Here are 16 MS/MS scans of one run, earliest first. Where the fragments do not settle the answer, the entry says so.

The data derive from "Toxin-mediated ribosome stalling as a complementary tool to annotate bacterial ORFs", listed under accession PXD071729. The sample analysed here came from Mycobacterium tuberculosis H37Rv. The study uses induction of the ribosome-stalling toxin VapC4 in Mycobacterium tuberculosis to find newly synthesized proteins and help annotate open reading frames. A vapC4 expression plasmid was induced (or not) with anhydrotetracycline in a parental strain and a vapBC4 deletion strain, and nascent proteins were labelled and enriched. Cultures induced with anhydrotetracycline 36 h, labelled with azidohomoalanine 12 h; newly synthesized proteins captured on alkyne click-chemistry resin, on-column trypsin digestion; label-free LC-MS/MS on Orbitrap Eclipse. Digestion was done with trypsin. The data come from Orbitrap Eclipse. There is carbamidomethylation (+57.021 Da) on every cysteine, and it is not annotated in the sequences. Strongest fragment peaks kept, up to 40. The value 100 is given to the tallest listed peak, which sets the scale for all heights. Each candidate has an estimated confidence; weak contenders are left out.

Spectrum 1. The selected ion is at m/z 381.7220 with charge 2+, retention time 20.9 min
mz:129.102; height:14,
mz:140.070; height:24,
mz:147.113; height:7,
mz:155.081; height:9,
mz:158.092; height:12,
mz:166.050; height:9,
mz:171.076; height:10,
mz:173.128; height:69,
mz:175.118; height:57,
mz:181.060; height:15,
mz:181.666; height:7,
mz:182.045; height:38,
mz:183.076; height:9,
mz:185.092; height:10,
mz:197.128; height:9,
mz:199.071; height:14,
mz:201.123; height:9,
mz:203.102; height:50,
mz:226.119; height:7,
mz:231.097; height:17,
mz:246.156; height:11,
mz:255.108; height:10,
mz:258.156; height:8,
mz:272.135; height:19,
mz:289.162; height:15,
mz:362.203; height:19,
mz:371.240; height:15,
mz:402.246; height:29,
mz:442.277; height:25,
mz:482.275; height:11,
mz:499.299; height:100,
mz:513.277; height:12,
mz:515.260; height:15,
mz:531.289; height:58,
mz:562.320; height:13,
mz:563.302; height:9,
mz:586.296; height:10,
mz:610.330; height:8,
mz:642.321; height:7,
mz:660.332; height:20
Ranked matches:
1) TVTVTNK: 75%
Interpreted peaks:
- y1-H2O+, 129.102
- y1+, 147.113
- a2+, 173.128
- b2+, 201.123
- y3+, 362.203
- y5+, 562.320

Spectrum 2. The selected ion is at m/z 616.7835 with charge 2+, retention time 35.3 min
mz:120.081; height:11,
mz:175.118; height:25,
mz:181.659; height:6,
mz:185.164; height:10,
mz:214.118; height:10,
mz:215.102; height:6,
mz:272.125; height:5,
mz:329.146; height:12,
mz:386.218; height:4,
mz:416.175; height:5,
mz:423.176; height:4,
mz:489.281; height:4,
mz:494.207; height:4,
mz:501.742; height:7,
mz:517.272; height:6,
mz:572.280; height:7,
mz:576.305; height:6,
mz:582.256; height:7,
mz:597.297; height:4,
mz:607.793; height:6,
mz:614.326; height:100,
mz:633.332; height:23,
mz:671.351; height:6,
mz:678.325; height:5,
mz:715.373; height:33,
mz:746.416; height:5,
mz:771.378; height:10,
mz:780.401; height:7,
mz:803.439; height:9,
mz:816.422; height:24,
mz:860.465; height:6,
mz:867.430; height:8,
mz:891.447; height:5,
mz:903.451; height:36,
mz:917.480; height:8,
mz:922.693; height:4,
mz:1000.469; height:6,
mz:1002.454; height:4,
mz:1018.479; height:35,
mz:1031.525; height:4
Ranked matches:
1) AAM(ox)EELGEPNR: 90%
Modifications: oxidation on M3; Molecular formula: C49H81N15O20S; Monoisotopic mass: 1231.5503 Da; Source protein: Probable dehydrogenase/reductase (Rv0303, O07230); Species: Mycobacterium tuberculosis; Residues whose order the peaks leave open: A1-L6, G7-E8, P9-N10
Interpreted peaks:
- y1+, 175.118
- y3+, 386.218
- y5+, 572.280
Likely interfering peptide: GGVDSTTPGAVDR, charge 2, m/z 616.30; its peaks: b3+ 214.118, b4+ 329.146, b5+ 416.175, y5+ 517.272, y6+ 614.326, y7+ 715.373, y8+ 816.422, y9+ 903.451, y10+ 1018.479

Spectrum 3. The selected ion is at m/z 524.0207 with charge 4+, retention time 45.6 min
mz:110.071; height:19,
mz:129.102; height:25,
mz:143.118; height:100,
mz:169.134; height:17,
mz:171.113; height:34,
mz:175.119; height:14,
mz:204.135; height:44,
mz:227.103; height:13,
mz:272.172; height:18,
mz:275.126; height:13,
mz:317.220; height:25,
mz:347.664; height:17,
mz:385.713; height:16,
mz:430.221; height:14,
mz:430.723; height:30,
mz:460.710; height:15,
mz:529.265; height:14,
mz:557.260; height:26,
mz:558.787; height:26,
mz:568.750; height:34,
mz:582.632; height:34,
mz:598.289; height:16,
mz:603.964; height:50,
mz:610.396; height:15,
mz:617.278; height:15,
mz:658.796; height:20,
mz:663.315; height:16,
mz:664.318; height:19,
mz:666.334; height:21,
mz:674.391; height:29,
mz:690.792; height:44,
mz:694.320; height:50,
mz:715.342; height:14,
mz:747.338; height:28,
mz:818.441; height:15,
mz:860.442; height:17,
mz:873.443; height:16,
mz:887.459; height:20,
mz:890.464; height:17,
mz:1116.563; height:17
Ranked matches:
1) AVIPANHHHPESEPM(ox)IIGK: 90%
Modifications: oxidation on M15; Molecular formula: C92H145N27O27S; Monoisotopic mass: 2092.0524 Da; Source protein: Phosphomethylpyrimidine synthase (thiC, P9WG79); Species: Mycobacterium tuberculosis; Residues whose order the peaks leave open: A1-V2, P4-H9, P10-E11, S12-E13, P14-I16, G18-K19
Interpreted peaks:
- imm(H), 110.071
- y1-H2O+, 129.102
- a2+, 143.118
- b2+, 171.113
- y2+, 204.135
- y3+, 317.220
- internal-PANHH, 557.260
- y10++, 558.787
- y16+++, 603.964
- y6-CH4SO+, 610.396
- y6+, 674.391
- internal-PANHHH, 694.320
- y8-NH3+, 873.443
- y8+, 890.464
- y10+, 1116.563

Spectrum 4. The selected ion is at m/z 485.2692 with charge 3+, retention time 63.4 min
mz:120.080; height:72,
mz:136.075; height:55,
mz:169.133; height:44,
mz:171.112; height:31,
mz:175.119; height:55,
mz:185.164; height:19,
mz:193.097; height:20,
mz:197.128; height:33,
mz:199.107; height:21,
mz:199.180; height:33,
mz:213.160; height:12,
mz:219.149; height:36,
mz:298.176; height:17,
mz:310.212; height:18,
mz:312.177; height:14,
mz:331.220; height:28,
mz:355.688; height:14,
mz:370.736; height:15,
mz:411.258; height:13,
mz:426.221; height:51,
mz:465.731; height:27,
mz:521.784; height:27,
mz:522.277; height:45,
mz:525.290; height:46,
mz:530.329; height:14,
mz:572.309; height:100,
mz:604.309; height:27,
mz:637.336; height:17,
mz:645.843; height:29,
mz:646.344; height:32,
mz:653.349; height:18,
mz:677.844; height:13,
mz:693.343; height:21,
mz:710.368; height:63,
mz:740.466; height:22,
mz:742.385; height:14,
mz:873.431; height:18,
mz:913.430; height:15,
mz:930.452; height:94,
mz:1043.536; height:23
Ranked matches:
1) TPVLIGYGQVNHR: 99%
Modifications: none; Molecular formula: C65H104N20O18; Monoisotopic mass: 1452.7837 Da; Source protein: Conserved protein (Rv1867, P95148); Species: Mycobacterium tuberculosis; Residues whose order the peaks leave open: T1-P2
Interpreted peaks:
- imm(Y), 136.075
- internal-PV-CO, 169.133
- a2+, 171.112
- y1+, 175.119
- internal-VL-CO, 185.164
- internal-PV, 197.128
- b2+, 199.107
- internal-VL, 213.160
- b3+, 298.176
- internal-PVL, 310.212
- y2+, 312.177
- y6++, 355.688
- b4+, 411.258
- y3+, 426.221
- y8++, 465.731
- y9++, 522.277
- y4+, 525.290
- y5+, 653.349
- y6-NH3+, 693.343
- y6+, 710.368
- y7+, 873.431
- y8-NH3+, 913.430
- y8+, 930.452
- y9+, 1043.536

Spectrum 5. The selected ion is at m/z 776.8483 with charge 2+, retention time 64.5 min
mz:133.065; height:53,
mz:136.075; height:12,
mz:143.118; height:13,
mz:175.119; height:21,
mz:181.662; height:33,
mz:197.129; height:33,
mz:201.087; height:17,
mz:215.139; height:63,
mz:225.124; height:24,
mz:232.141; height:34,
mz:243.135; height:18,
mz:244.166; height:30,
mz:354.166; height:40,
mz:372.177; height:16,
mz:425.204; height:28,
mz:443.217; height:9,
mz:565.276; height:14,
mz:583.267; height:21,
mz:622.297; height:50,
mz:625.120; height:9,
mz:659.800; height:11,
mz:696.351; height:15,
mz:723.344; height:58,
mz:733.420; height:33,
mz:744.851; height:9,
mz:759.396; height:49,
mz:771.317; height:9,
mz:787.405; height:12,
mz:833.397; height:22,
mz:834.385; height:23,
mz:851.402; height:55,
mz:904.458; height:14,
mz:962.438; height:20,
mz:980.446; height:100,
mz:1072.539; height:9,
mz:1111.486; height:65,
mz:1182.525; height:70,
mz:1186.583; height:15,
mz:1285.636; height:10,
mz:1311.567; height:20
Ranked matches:
1) GLTM(ox)DDAHIFCTR: 90%
Modifications: oxidation on M4; Molecular formula: C64H101N19O22S2; Monoisotopic mass: 1551.6810 Da; Source protein: Threonine--tRNA ligase (thrS, P9WFT5); Species: Mycobacterium tuberculosis; Residues whose order the peaks leave open: G1-H8, F10-T12
Interpreted peaks:
- a2+, 143.118
- y1+, 175.119
- a3+, 244.166
- y4+, 583.267
- y5+, 696.351
- prec-CH4SO++, 744.851
Likely interfering peptide: ELEAMEQTGGFEGR, charge 2, m/z 777.35; its peaks: y2+ 232.141, b2+ 243.135, b3+ 372.177, b4+ 443.217, y5+ 565.276, y6+ 622.297, y7+ 723.344, y8+ 851.402, y9+ 980.446, y10+ 1111.486, y11+ 1182.525, y12+ 1311.567

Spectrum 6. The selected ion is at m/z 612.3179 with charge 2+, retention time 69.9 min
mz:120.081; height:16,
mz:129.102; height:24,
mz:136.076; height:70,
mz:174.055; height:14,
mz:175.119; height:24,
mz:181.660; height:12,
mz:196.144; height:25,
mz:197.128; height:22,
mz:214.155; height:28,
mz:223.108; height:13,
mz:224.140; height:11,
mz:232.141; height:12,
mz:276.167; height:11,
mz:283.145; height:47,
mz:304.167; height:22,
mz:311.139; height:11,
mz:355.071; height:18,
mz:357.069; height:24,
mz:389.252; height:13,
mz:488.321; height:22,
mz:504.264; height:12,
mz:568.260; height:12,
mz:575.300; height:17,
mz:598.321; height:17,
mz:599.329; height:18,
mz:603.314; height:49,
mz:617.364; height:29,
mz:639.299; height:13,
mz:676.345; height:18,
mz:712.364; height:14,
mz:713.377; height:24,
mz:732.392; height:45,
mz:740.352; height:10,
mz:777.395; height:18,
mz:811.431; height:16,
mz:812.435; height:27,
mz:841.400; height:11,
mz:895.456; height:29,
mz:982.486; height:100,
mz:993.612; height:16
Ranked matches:
1) QLSYDEVLTR: 99%
Modifications: none; Molecular formula: C53H86N14O19; Monoisotopic mass: 1222.6194 Da; Source protein: Multifunctional non-homologous end joining DNA repair protein LigD (ligD, P9WNV3); Species: Mycobacterium tuberculosis; Residues whose order the peaks leave open: Q1-L2
Interpreted peaks:
- imm(Y), 136.076
- y1+, 175.119
- a2+, 214.155
- b2-H2O+, 224.140
- y2+, 276.167
- y3+, 389.252
- y4+, 488.321
- prec-H2O++, 603.314
- y5+, 617.364
- y6+, 732.392
- y7+, 895.456
- y8+, 982.486

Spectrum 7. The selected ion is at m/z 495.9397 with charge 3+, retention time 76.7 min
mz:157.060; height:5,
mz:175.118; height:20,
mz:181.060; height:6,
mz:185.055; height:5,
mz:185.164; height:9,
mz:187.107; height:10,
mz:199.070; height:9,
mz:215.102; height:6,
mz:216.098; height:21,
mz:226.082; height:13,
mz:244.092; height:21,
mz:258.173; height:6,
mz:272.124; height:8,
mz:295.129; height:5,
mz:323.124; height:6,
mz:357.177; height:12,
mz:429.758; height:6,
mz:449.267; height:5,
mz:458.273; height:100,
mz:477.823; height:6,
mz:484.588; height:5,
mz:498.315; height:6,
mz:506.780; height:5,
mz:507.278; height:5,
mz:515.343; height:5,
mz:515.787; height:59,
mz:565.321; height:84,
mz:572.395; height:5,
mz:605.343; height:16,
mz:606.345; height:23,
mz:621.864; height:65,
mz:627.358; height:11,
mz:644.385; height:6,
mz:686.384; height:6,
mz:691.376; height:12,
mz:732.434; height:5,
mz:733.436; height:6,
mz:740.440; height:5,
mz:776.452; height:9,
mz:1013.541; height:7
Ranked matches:
1) NELVDGTIEAIRR: 99%
Modifications: none; Molecular formula: C62H108N20O22; Monoisotopic mass: 1484.7947 Da; Source protein: Uncharacterized HTH-type transcriptional regulator Rv0472c (Rv0472c, P9WMD9); Species: Mycobacterium tuberculosis; Residues whose order the peaks leave open: T7-I8, A10-R12
Interpreted peaks:
- y1+, 175.118
- internal-VD-CO, 187.107
- internal-VD, 215.102
- a2+, 216.098
- b2-H2O+, 226.082
- b2+, 244.092
- y4++, 258.173
- internal-VDG, 272.124
- b3+, 357.177
- y7++, 429.758
- y8-H2O++, 449.267
- y8++, 458.273
- y4-NH3+, 498.315
- y9-H2O++, 506.780
- y9-NH3++, 507.278
- y4+, 515.343
- y9++, 515.787
- y10++, 565.321
- y11++, 621.864
- y5-NH3+, 627.358
- y5+, 644.385
- y12++, 686.384
- y6-NH3+, 740.440
- y9-NH3+, 1013.541

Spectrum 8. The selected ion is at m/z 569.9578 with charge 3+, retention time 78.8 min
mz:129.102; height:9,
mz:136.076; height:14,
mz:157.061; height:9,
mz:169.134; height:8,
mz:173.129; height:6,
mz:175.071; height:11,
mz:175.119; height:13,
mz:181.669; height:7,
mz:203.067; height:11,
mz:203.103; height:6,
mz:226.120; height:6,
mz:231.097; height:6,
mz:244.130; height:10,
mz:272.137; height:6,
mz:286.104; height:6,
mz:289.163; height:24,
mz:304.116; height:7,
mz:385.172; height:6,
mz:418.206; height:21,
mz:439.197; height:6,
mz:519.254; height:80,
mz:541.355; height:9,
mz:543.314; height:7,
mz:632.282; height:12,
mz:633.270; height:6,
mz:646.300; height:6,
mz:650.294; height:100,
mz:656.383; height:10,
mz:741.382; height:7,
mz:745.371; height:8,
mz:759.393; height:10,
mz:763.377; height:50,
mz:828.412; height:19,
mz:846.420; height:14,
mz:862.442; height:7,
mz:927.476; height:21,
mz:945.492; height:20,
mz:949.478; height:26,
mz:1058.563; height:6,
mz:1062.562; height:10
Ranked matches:
1) SDTVDKISVLMTENR: 99%
Modifications: none; Molecular formula: C70H122N20O27S; Monoisotopic mass: 1706.8509 Da; Source protein: Conserved protein (Rv2406c, P71737); Species: Mycobacterium tuberculosis; Residues whose order the peaks leave open: S1-D2, V4-K6
Interpreted peaks:
- a2+, 175.071
- y1+, 175.119
- b2+, 203.067
- internal-TE-CO, 203.103
- internal-TE, 231.097
- internal-DK, 244.130
- y2-NH3+, 272.137
- b3-H2O+, 286.104
- y2+, 289.163
- b3+, 304.116
- b4-H2O+, 385.172
- y3+, 418.206
- y4+, 519.254
- y5-H2O+, 632.282
- y5-NH3+, 633.270
- b6+, 646.300
- y5+, 650.294
- b7-H2O+, 741.382
- y6-H2O+, 745.371
- b7+, 759.393
- y6+, 763.377
- b8-H2O+, 828.412
- b8+, 846.420
- y7+, 862.442
- b9-H2O+, 927.476
- b9+, 945.492
- y8+, 949.478
- b10+, 1058.563
- y9+, 1062.562

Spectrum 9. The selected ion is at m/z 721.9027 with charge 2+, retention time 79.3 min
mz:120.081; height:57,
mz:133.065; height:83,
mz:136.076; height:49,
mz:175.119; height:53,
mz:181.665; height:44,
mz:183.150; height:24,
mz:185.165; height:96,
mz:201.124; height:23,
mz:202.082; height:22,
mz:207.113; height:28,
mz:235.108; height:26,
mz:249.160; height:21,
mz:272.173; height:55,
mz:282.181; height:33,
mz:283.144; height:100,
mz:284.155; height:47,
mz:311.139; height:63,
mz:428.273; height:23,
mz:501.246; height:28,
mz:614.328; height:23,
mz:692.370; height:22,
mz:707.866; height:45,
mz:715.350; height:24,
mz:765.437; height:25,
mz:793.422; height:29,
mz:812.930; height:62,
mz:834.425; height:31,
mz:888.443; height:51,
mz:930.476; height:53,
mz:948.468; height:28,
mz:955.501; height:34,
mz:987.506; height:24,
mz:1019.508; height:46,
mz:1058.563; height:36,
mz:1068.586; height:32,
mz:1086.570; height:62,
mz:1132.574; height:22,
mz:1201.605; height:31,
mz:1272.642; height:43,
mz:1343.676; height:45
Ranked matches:
1) STIVTLLGDDRPR: 80%
Interpreted peaks:
- y1+, 175.119
- y2+, 272.173
- b3-H2O+, 284.155
- y3+, 428.273
- y6+, 715.350

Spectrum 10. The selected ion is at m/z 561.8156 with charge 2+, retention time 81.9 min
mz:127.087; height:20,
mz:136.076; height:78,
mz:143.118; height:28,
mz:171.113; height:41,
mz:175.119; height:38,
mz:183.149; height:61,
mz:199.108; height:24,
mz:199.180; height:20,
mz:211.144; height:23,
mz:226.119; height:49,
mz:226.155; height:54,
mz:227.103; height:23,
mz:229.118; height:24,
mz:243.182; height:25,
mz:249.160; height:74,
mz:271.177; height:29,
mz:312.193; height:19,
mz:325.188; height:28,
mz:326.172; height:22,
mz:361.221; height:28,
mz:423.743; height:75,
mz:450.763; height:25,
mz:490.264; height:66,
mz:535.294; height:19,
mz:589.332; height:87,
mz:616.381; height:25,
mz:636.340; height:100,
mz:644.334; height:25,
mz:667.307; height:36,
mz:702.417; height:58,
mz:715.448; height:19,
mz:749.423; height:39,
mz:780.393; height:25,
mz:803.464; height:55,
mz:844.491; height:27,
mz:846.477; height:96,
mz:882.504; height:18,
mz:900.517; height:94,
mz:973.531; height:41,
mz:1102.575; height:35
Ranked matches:
1) LYPITMGISK: 90%
Modifications: none; Molecular formula: C52H87N11O14S; Monoisotopic mass: 1121.6155 Da; Source protein: Glucose-1-phosphate thymidylyltransferase (rmlA, P9WH13); Species: Mycobacterium tuberculosis; Residues whose order the peaks leave open: L1-Y2, M6-K10
Interpreted peaks:
- imm(Y), 136.076
- a2+, 249.160
- internal-PIT, 312.193
- y8++, 423.743
- y5+, 535.294
- y6+, 636.340
- y7+, 749.423
- y8+, 846.477
Likely interfering peptide: VALLNAEEEVELAKR, charge 3, m/z 561.98; its peaks: b2+ 171.113, y1+ 175.119, y5+ 616.381, y6+ 715.448, y7+ 844.491, y8+ 973.531, y9+ 1102.575

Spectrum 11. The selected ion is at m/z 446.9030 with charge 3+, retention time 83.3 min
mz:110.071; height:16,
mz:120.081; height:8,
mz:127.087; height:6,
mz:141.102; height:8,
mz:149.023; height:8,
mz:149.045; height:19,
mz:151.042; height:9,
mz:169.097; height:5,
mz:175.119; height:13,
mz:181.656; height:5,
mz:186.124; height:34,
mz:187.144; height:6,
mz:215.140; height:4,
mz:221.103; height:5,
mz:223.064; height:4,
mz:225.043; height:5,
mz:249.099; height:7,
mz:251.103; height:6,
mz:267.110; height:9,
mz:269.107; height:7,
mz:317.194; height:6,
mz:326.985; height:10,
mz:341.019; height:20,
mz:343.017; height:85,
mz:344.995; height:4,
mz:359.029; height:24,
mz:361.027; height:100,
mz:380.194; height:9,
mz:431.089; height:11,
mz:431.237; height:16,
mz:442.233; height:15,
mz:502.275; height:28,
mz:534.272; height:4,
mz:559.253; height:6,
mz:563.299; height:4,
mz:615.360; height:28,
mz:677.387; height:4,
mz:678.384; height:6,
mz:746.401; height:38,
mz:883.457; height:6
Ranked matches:
1) NVIEHMLANAAR: 99%
Modifications: none; Molecular formula: C56H95N19O17S; Monoisotopic mass: 1337.6874 Da; Source protein: Amidophosphoribosyltransferase (purF, P9WHQ7); Species: Mycobacterium tuberculosis; Residues whose order the peaks leave open: N1-V2, I3-E4
Interpreted peaks:
- imm(H), 110.071
- y1+, 175.119
- a2+, 186.124
- y3+, 317.194
- internal-IEH, 380.194
- y4+, 431.237
- y8++, 442.233
- y5+, 502.275
- y10++, 563.299
- y6+, 615.360
- y7+, 746.401
- y8+, 883.457

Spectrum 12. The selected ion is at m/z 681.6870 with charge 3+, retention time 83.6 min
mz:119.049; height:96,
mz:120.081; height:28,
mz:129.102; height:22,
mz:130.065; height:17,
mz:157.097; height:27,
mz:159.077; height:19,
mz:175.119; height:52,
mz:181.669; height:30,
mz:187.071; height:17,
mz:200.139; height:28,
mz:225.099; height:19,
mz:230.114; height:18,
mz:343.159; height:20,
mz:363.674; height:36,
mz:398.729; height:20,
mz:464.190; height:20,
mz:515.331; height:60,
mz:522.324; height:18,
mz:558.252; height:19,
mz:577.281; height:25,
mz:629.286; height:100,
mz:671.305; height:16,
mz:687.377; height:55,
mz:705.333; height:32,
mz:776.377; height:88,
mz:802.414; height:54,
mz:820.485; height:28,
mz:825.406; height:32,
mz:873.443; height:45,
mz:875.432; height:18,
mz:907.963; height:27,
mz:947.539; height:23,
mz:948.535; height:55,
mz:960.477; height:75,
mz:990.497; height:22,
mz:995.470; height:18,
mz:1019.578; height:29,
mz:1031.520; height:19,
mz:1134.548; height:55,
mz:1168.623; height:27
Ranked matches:
1) KVGHINFLGSDVAQLCER: 90%
Modifications: only the fixed ones; Molecular formula: C88H143N27O27S; Monoisotopic mass: 2042.0367 Da; Source protein: N5-carboxyaminoimidazole ribonucleotide synthase (purK, P9WHL9); Species: Mycobacterium tuberculosis; Residues whose order the peaks leave open: K1-F7, L8-D11, C16-E17
Interpreted peaks:
- imm(F), 120.081
- y1+, 175.119
- b7++, 398.729
- y3+, 464.190
- y4+, 577.281
- y5+, 705.333
- y6+, 776.377
- y14-H2O++, 802.414
- y7+, 875.432
- b9-H2O+, 948.535
- b11+, 1168.623
Likely interfering peptide: SHFWAPVSTASADGDGIAVR, charge 3, m/z 682.00; its peaks: b2+ 225.099, y5+ 515.331, b4+ 558.252, b5+ 629.286, y7+ 687.377, b7+ 825.406, y9+ 873.443, y10+ 960.477, y11+ 1031.520

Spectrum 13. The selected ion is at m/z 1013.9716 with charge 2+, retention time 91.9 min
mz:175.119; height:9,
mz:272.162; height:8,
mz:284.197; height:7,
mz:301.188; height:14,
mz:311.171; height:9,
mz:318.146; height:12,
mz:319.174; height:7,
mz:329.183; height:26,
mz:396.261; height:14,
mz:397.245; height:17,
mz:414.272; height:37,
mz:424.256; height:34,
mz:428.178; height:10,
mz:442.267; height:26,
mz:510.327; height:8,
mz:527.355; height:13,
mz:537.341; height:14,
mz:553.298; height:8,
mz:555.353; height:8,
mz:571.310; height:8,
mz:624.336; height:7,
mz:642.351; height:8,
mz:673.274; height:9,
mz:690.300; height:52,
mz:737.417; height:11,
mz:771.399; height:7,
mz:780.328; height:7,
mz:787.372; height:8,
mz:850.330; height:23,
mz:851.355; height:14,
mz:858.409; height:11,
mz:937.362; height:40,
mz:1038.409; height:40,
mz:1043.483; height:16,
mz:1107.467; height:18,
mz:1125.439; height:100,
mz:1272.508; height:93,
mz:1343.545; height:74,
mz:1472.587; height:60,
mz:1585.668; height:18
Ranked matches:
1) LGTGLIEAFSTSCPNCSGR: 99%
Modifications: only the fixed ones; Molecular formula: C83H135N25O30S2; Monoisotopic mass: 2025.9248 Da; Source protein: Ribonuclease E (rne, P71905); Species: Mycobacterium tuberculosis; Residues whose order the peaks leave open: L1-T3, P14-C16, S17-G18
Interpreted peaks:
- y1+, 175.119
- b3+, 272.162
- internal-GLI, 284.197
- a4+, 301.188
- b4-H2O+, 311.171
- y3+, 319.174
- b4+, 329.183
- a5+, 414.272
- b5-H2O+, 424.256
- b5+, 442.267
- a6+, 527.355
- b6-H2O+, 537.341
- b6+, 555.353
- y6-NH3+, 673.274
- y6+, 690.300
- b8-H2O+, 737.417
- y7+, 850.330
- y8+, 937.362
- y9+, 1038.409
- y10+, 1125.439
- y11+, 1272.508
- y12+, 1343.545
- y13+, 1472.587
- y14+, 1585.668

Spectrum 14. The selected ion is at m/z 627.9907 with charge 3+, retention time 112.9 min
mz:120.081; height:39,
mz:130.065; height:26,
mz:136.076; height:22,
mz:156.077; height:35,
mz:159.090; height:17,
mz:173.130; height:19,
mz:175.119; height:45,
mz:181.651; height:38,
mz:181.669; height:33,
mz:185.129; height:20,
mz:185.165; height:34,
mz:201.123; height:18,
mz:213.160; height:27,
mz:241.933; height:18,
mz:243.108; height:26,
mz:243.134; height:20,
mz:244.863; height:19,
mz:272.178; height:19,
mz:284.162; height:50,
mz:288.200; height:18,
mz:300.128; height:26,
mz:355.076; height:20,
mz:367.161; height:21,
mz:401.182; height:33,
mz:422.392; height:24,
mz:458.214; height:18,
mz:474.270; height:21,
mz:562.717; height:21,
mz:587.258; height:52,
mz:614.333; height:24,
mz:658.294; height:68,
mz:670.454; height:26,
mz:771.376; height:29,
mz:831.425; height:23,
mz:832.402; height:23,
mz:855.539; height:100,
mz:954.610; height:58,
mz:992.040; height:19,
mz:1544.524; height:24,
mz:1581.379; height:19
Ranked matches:
1) IVNTWPADTLLAWTGSH: 99%
Modifications: none; Molecular formula: C87H128N22O25; Monoisotopic mass: 1880.9421 Da; Source protein: Polymerase/histidinol phosphatase N-terminal domain-containing protein (Rv3856c, P96221); Species: Mycobacterium tuberculosis; Residues whose order the peaks leave open: I1-V2, N3-W5, P6-L10
Interpreted peaks:
- y1+, 156.077
- imm(W), 159.090
- a2+, 185.165
- b2+, 213.160
- y2+, 243.108
- y3+, 300.128
- y4+, 401.182
- y5+, 587.258
- b5+, 614.333
- y6+, 658.294
- y7+, 771.376

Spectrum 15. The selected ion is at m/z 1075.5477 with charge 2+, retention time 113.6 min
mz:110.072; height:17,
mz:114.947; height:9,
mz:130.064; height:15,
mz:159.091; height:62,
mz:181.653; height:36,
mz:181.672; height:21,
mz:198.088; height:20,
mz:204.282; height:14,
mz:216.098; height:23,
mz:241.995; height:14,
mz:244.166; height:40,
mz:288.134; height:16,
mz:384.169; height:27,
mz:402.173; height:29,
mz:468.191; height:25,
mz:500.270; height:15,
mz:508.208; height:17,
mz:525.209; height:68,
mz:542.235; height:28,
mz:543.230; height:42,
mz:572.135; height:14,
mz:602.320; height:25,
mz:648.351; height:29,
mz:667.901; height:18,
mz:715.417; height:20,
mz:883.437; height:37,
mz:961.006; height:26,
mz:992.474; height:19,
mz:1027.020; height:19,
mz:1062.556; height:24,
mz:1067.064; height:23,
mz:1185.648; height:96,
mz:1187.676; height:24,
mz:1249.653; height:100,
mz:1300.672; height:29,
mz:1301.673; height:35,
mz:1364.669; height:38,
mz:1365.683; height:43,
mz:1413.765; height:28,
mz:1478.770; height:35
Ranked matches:
1) QSWTGILDPYLLDM(ox)IGSPK: 90%
Modifications: oxidation on M14; Molecular formula: C98H152N22O30S; Monoisotopic mass: 2149.0765 Da; Source protein: Probable N-acetyltransferase Rv2775 (Rv2775, O33317); Species: Mycobacterium tuberculosis; Residues whose order the peaks leave open: Q1-S2, T4-L7, P9-D13, M14-S17, P18-K19
Interpreted peaks:
- imm(W), 159.091
- b2-H2O+, 198.088
- b2+, 216.098
- y2+, 244.166
- b3-H2O+, 384.169
- b3+, 402.173
- b5-H2O+, 542.235
- b5-NH3+, 543.230
- internal-PYLLD, 602.320
- y6+, 648.351
- b8-H2O+, 883.437
- y11-CH4SO+, 1185.648
- y11+, 1249.653
- y12+, 1364.669
- y12+ isotope, 1365.683
- y13-CH4SO+, 1413.765

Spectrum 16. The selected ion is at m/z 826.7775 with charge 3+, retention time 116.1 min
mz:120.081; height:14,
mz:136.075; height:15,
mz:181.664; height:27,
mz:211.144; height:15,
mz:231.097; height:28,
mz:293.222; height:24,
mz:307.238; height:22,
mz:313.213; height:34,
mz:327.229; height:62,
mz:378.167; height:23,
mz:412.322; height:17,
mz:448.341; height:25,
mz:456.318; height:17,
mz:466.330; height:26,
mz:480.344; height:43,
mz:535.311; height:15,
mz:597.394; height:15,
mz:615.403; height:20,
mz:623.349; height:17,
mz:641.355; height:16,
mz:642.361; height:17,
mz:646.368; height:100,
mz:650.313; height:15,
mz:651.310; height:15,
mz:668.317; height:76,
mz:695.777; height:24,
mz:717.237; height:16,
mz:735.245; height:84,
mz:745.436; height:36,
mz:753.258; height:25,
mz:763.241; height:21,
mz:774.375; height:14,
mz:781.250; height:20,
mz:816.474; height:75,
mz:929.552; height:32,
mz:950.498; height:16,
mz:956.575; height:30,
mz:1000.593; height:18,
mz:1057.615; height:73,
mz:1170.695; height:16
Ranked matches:
1) TEFVESVLAANM(ox)IGAIAVPLNFR: 90%
Modifications: oxidation on M12; Molecular formula: C112H180N28O33S; Monoisotopic mass: 2477.2988 Da; Source protein: Probable fatty-acid-CoA ligase FadD5 (Fatty-acid-CoA synthetase) (Fatty-acid-CoA synthase) (fadD5, O07411); Species: Mycobacterium tuberculosis; Residues whose order the peaks leave open: T1-E2, V4-M12, P19-R23
Interpreted peaks:
- imm(F), 120.081
- b2+, 231.097
- b3+, 378.167
- y5+, 646.368
- y6+, 745.436
- b7-H2O+, 774.375
- y7+, 816.474
- y8+, 929.552
- y9+, 1000.593
- y10+, 1057.615
- y11+, 1170.695